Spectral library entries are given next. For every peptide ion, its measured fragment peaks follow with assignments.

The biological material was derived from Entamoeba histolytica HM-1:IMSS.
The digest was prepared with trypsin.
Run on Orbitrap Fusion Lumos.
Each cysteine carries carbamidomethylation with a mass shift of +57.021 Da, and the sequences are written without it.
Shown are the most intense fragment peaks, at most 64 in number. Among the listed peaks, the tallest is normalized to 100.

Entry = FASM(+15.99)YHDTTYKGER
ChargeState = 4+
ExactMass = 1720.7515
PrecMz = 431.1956
| m/z | INTENSITY | Annotation |
| ---: | ---: | ---: |
| 154.050 | 7 |  |
| 159.077 | 8 |  |
| 167.056 | 8 |  |
| 171.077 | 6 |  |
| 175.119 | 19 | y1 |
| 178.086 | 6 |  |
| 185.165 | 54 |  |
| 191.118 | 29 | a2 |
| 208.953 | 56 |  |
| 210.950 | 27 |  |
| 213.160 | 11 |  |
| 219.113 | 8 | b2 |
| 223.108 | 56 |  |
| 244.213 | 16 |  |
| 245.143 | 7 | y4^2 |
| 253.093 | 10 |  |
| 300.203 | 11 |  |
| 301.129 | 18 |  |
| 307.143 | 22 |  |
| 318.923 | 8 |  |
| 320.919 | 17 |  |
| 332.135 | 9 |  |
| 343.015 | 18 |  |
| 344.976 | 27 |  |
| 345.673 | 10 |  |
| 347.164 | 13 |  |
| 350.146 | 6 |  |
| 359.029 | 17 |  |
| 360.030 | 18 |  |
| 361.026 | 100 |  |
| 361.183 | 45 | y3 |
| 370.151 | 11 |  |
| 377.198 | 6 | y6^2 |
| 388.162 | 11 |  |
| 406.212 | 10 |  |
| 415.037 | 26 |  |
| 427.723 | 9 | y7^2 |
| 446.272 | 9 |  |
| 451.713 | 21 |  |
| 480.557 | 19 |  |
| 485.237 | 7 | y8^2 |
| 489.278 | 30 | y4 |
| 497.215 | 6 |  |
| 501.890 | 15 | y12^3 |
| 504.235 | 7 |  |
| 520.242 | 10 |  |
| 521.276 | 11 |  |
| 553.279 | 8 |  |
| 553.765 | 35 | y9^2 |
| 559.356 | 9 |  |
| 631.324 | 8 |  |
| 632.307 | 24 |  |
| 635.297 | 27 | y10^2 |
| 649.333 | 52 |  |
| 652.341 | 15 | y5 |
| 676.815 | 9 | y11-CH4SO^2 |
| 688.399 | 7 |  |
| 690.340 | 8 |  |
| 708.813 | 6 | y11^2 |
| 737.299 | 6 |  |
| 762.417 | 21 |  |
| 854.436 | 10 | y7 |
| 902.417 | 11 |  |
| 969.464 | 22 | y8 |
Match confidence: very high

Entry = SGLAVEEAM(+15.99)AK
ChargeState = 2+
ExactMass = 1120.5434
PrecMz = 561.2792
| m/z | INTENSITY | Annotation |
| ---: | ---: | ---: |
| 120.081 | 9 |  |
| 129.102 | 60 | y1-H2O |
| 130.086 | 15 | y1-NH3 |
| 136.076 | 19 |  |
| 143.118 | 19 | internal-GL-CO |
| 145.061 | 9 | b2 |
| 147.113 | 32 | y1 |
| 157.134 | 7 | internal-LA-CO |
| 171.113 | 16 | internal-GL |
| 173.092 | 10 | internal-EA-CO |
| 173.129 | 19 |  |
| 175.119 | 13 |  |
| 183.149 | 6 |  |
| 185.092 | 7 |  |
| 185.129 | 9 | internal-LA |
| 189.088 | 5 |  |
| 191.085 | 8 | internal-AM(+15.99)-CO |
| 200.140 | 8 | y2-H2O |
| 201.087 | 10 | internal-EA |
| 201.124 | 7 | y2-NH3 |
| 213.123 | 10 |  |
| 218.150 | 7 | y2 |
| 219.080 | 13 | internal-AM(+15.99) |
| 235.119 | 16 |  |
| 240.134 | 8 | b3-H2O |
| 242.150 | 6 | internal-GLA |
| 244.213 | 30 |  |
| 258.145 | 100 | b3 |
| 260.197 | 6 |  |
| 275.208 | 6 |  |
| 284.160 | 8 |  |
| 300.203 | 12 |  |
| 301.187 | 14 | a4 |
| 329.182 | 46 | b4 |
| 365.185 | 14 | y3 |
| 372.222 | 11 | y4-CH4SO |
| 400.257 | 10 | a5 |
| 422.708 | 9 |  |
| 428.251 | 5 | b5 |
| 436.223 | 19 | y4 |
| 446.317 | 6 |  |
| 501.266 | 7 | y5-CH4SO |
| 531.720 | 7 |  |
| 533.295 | 8 |  |
| 539.281 | 6 | b6-H2O |
| 543.289 | 7 |  |
| 552.306 | 10 |  |
| 565.266 | 23 | y5 |
| 612.299 | 10 |  |
| 624.311 | 5 |  |
| 630.309 | 39 | y6-CH4SO |
| 676.297 | 9 | y6-H2O |
| 694.307 | 74 | y6 |
| 707.349 | 10 |  |
| 729.378 | 39 | y7-CH4SO |
| 774.414 | 12 |  |
| 793.375 | 57 | y7 |
| 800.415 | 46 | y8-CH4SO |
| 859.417 | 8 |  |
| 864.412 | 65 | y8 |
| 887.498 | 6 |  |
| 891.434 | 7 |  |
| 903.474 | 5 |  |
| 984.554 | 16 |  |
Match confidence: very high

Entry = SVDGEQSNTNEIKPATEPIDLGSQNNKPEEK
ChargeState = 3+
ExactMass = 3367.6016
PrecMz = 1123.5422
| m/z | INTENSITY | Annotation |
| ---: | ---: | ---: |
| 258.145 | 9 | y2-H2O |
| 276.155 | 14 | y2 |
| 302.099 | 17 | internal-DGE |
| 302.135 | 20 | b3 |
| 326.171 | 17 | internal-PID |
| 359.156 | 10 | b4 |
| 371.119 | 8 |  |
| 399.187 | 20 | internal-PATE |
| 430.157 | 11 | internal-DGEQ |
| 460.203 | 8 | a5 |
| 470.188 | 8 | b5-H2O |
| 488.199 | 15 | b5 |
| 502.251 | 100 | y4 |
| 505.225 | 9 |  |
| 527.285 | 14 |  |
| 565.775 | 8 | y10^2 |
| 598.249 | 10 | b6-H2O |
| 616.257 | 12 | b6 |
| 622.318 | 19 | y11^2 |
| 679.830 | 10 | y12^2 |
| 724.353 | 15 |  |
| 744.389 | 11 | y6 |
| 776.391 | 8 | y14-NH3^2 |
| 784.898 | 56 | y14^2 |
| 858.431 | 15 | y7 |
| 974.982 | 9 | y18-H2O^2 |
| 983.990 | 65 | y18^2 |
| 1023.169 | 10 | y28^3 |
| 1039.525 | 9 | y19-NH3^2 |
| 1048.032 | 24 | y19^2 |
| 1048.539 | 35 | y19^2 13C |
| 1055.836 | 9 |  |
| 1059.511 | 25 |  |
| 1060.544 | 64 |  |
| 1061.505 | 8 | y29^3 |
| 1061.841 | 23 | y29^3 13C |
| 1067.548 | 8 |  |
| 1073.519 | 18 | y9 |
| 1104.581 | 8 | y20^2 |
| 1113.517 | 9 | y10-NH3 |
| 1117.867 | 13 | precursor-NH3^3 |
| 1130.543 | 54 | y10 |
| 1144.442 | 10 | b11-NH3 |
| 1161.468 | 13 | b11 |
| 1243.627 | 38 | y11 |
| 1257.532 | 9 | b12-NH3 |
| 1274.544 | 13 | b12 |
| 1276.643 | 13 | y23^2 |
| 1333.672 | 11 | y24^2 |
| 1334.170 | 19 | y24^2 13C |
| 1342.638 | 9 |  |
| 1358.649 | 34 | y12 |
| 1368.674 | 12 | y25-NH3^2 |
| 1377.188 | 25 | y25^2 |
| 1377.685 | 47 | y25^2 13C |
| 1432.702 | 16 | y26-NH3^2 |
| 1441.216 | 14 | y26^2 |
| 1534.732 | 15 |  |
| 1568.791 | 53 | y14 |
| 1583.252 | 10 | y29-NH3^2 |
| 1591.753 | 17 | y29^2 |
| 1800.833 | 20 | b17 |
| 1949.950 | 10 | y18-NH3 |
| 1966.975 | 43 | y18 |
Match confidence: very high

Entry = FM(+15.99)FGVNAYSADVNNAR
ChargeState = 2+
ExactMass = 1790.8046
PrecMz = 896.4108
| m/z | INTENSITY | Annotation |
| ---: | ---: | ---: |
| 158.092 | 4 | y1-NH3 |
| 169.097 | 5 |  |
| 175.119 | 20 | y1 |
| 200.140 | 6 |  |
| 203.118 | 14 |  |
| 205.097 | 6 | internal-FG |
| 214.086 | 100 |  |
| 214.118 | 5 | internal-VN |
| 216.098 | 7 |  |
| 226.083 | 4 |  |
| 227.103 | 7 |  |
| 228.134 | 7 |  |
| 231.113 | 11 | b2-CH4SO |
| 243.109 | 6 |  |
| 244.094 | 4 |  |
| 244.213 | 34 |  |
| 246.156 | 9 | y2 |
| 267.116 | 5 | a2 |
| 274.122 | 4 |  |
| 278.085 | 5 |  |
| 295.111 | 60 | b2 |
| 299.171 | 5 |  |
| 300.203 | 12 |  |
| 304.165 | 5 | internal-FGV |
| 342.179 | 4 | internal-GVNA |
| 349.156 | 4 |  |
| 352.133 | 9 | internal-M(+15.99)FG |
| 357.178 | 5 |  |
| 359.157 | 8 |  |
| 360.199 | 5 | y3 |
| 378.182 | 6 | b3-CH4SO |
| 380.127 | 9 |  |
| 418.177 | 5 |  |
| 423.206 | 7 |  |
| 442.180 | 10 | b3 |
| 451.200 | 7 | internal-M(+15.99)FGV |
| 457.217 | 4 | y4-NH3 |
| 474.242 | 11 | y4 |
| 489.246 | 5 |  |
| 499.200 | 10 | b4 |
| 504.249 | 4 |  |
| 506.279 | 4 |  |
| 534.271 | 9 | b5-CH4SO |
| 570.277 | 10 | a5 |
| 570.338 | 6 |  |
| 573.310 | 32 | y5 |
| 598.269 | 6 | b5 |
| 688.337 | 12 | y6 |
| 719.351 | 5 | b7-CH4SO |
| 759.374 | 20 | y7 |
| 777.393 | 4 |  |
| 846.406 | 54 | y8 |
| 992.440 | 4 | y9-NH3 |
| 1009.469 | 58 | y9 |
| 1080.506 | 41 | y10 |
| 1177.522 | 8 | y11-NH3 |
| 1194.549 | 79 | y11 |
| 1205.509 | 4 |  |
| 1293.617 | 15 | y12 |
| 1333.623 | 6 | y13-NH3 |
| 1334.631 | 7 | y13-NH3 13C |
| 1350.639 | 31 | y13 |
| 1480.678 | 6 | y14-NH3 |
| 1497.707 | 42 | y14 |
Match confidence: very high

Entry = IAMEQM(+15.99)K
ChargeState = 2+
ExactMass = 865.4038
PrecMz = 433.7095
| m/z | INTENSITY | Annotation |
| ---: | ---: | ---: |
| 91.057 | 4 |  |
| 97.567 | 3 |  |
| 98.984 | 100 |  |
| 101.071 | 3 | imm. Q |
| 102.055 | 4 | imm. E |
| 104.053 | 3 | imm. M |
| 110.071 | 13 |  |
| 120.080 | 4 |  |
| 129.102 | 15 | y1-H2O |
| 130.086 | 6 | y1-NH3 |
| 136.076 | 12 |  |
| 143.118 | 4 |  |
| 145.097 | 4 |  |
| 147.113 | 12 | y1 |
| 154.086 | 2 |  |
| 155.082 | 4 |  |
| 157.133 | 14 | a2 |
| 173.092 | 5 |  |
| 175.119 | 9 |  |
| 177.249 | 2 |  |
| 185.128 | 8 | b2 |
| 208.953 | 14 |  |
| 210.950 | 27 |  |
| 212.948 | 3 |  |
| 221.145 | 4 |  |
| 224.383 | 2 |  |
| 226.119 | 3 |  |
| 244.213 | 23 |  |
| 249.160 | 4 |  |
| 270.192 | 6 |  |
| 274.187 | 4 |  |
| 294.149 | 5 | y2 |
| 300.204 | 7 |  |
| 319.176 | 2 |  |
| 320.919 | 3 |  |
| 322.917 | 4 |  |
| 339.093 | 2 |  |
| 344.974 | 4 |  |
| 345.014 | 3 |  |
| 346.191 | 3 |  |
| 346.973 | 4 |  |
| 361.027 | 5 |  |
| 363.026 | 8 |  |
| 370.883 | 4 |  |
| 387.698 | 2 |  |
| 390.181 | 7 |  |
| 401.207 | 3 |  |
| 402.210 | 5 |  |
| 415.037 | 6 |  |
| 416.035 | 4 |  |
| 422.484 | 2 |  |
| 500.283 | 14 |  |
| 518.452 | 2 |  |
| 551.249 | 5 | y4 |
| 589.303 | 6 |  |
| 618.290 | 10 | y5-CH4SO |
| 630.356 | 6 |  |
| 668.266 | 2 |  |
| 682.291 | 10 | y5 |
| 689.328 | 15 | y6-CH4SO |
| 694.353 | 2 |  |
| 753.324 | 11 | y6 |
| 835.378 | 2 |  |
| 890.770 | 2 |  |
Match confidence: very high